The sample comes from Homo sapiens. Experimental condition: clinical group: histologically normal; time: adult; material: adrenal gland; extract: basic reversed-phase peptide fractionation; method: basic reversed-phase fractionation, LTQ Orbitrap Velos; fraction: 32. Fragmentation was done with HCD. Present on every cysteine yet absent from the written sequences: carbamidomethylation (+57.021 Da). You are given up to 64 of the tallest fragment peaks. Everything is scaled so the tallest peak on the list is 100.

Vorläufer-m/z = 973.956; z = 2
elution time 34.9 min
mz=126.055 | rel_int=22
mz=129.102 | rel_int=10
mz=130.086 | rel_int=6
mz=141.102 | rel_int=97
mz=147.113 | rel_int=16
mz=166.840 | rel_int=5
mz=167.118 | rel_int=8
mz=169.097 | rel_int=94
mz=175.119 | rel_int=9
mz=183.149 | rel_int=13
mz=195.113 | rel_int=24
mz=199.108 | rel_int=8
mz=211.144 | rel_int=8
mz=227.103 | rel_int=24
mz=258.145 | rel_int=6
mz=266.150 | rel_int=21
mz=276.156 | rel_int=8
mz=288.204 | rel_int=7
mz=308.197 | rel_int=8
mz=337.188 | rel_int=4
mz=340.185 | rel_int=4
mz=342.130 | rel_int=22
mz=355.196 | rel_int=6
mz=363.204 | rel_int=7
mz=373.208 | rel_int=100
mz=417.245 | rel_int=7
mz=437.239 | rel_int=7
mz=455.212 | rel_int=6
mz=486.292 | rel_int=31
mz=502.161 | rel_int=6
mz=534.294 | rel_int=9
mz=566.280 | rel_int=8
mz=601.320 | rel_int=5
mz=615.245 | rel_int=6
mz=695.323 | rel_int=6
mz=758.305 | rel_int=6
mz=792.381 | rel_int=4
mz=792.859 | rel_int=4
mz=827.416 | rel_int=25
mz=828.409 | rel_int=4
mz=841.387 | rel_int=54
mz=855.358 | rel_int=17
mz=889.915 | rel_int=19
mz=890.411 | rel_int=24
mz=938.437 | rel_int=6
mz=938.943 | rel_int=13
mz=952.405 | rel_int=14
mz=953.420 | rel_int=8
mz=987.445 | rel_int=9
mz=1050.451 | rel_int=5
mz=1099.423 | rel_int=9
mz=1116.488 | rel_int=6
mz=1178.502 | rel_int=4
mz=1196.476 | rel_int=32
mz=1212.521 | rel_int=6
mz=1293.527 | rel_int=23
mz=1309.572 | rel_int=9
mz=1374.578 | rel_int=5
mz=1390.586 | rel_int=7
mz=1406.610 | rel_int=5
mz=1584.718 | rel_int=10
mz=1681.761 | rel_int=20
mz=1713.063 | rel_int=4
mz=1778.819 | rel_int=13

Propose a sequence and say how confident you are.
1. APPPPIEEECPEDLPEK: almost certain, 99%

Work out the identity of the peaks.
y3	373.208
a2	141.102
b2	169.097
y14++	841.387
y4	486.292
y7	827.416
int PP	195.113
y15++ M+1	890.411
int PE	227.103
int PED	342.130
b3	266.150
y14	1681.761
y15++	889.915
y1	147.113
int PI-CO	183.149
y15	1778.819
y16++ M+1	938.943
y1-H2O	129.102
y13	1584.718
int PPPIE	534.294
y8	987.445
int PI	211.144
int PPIEE	566.280
int PP-CO	167.118
int PPI	308.197
y2	276.156
int PE-CO	199.108
int PPIE	437.239
b4	363.204
y1-NH3	130.086
int CPED	502.161
int PEDL	455.212
y16++	938.437
int PIEEEC	758.305
y2-H2O	258.145
y9	1116.488
int PPIEEE	695.323
y3-H2O	355.196
y11	1374.578
y5	601.320
y13++	792.859
int PIE	340.185

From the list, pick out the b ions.
b2, b3 and b4.

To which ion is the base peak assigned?
The ion y3 accounts for m/z 373.208: the last 3 residues (PEK), charge 1+.

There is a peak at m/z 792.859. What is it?
The peak at m/z 792.859 comes from y13++, that is, the last 13 residues (PIEEECPEDLPEK), charge 2+.

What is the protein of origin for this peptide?
Retrotransposon-derived protein PEG10 (PEG10, Q86TG7), residues 69 to 85.